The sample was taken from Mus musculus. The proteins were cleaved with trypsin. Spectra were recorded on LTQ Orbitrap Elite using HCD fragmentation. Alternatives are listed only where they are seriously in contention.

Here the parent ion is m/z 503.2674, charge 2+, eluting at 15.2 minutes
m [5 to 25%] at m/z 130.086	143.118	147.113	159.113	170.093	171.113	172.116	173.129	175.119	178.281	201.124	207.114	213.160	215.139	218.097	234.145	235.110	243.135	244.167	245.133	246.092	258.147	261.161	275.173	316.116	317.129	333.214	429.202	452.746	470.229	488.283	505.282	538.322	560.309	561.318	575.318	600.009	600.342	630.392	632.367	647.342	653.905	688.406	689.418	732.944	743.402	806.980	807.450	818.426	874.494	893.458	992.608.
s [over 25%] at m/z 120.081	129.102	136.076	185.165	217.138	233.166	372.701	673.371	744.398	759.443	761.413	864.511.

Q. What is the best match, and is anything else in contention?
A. MLEADLVSK (99%)

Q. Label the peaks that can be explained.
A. y1 (147.113); y2 (234.145); y3 (333.214); y5 (561.318); y6 (632.367); y7 (761.413); y8 (874.494); b2 (245.133); y1-H2O (129.102); y1-NH3 (130.086); y4-NH3++ (215.139); y7-H2O (743.402); a2 (217.138); internal EAD (316.116); internal LEAD (429.202)

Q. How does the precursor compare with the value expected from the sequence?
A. Expected m/z 503.2679; deviation -1.0 ppm.

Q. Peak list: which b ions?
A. b2.

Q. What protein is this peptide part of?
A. Tudor domain-containing protein 7 (Tdrd7, Q8K1H1), residues 1 to 9.

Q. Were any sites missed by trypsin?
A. No site was missed.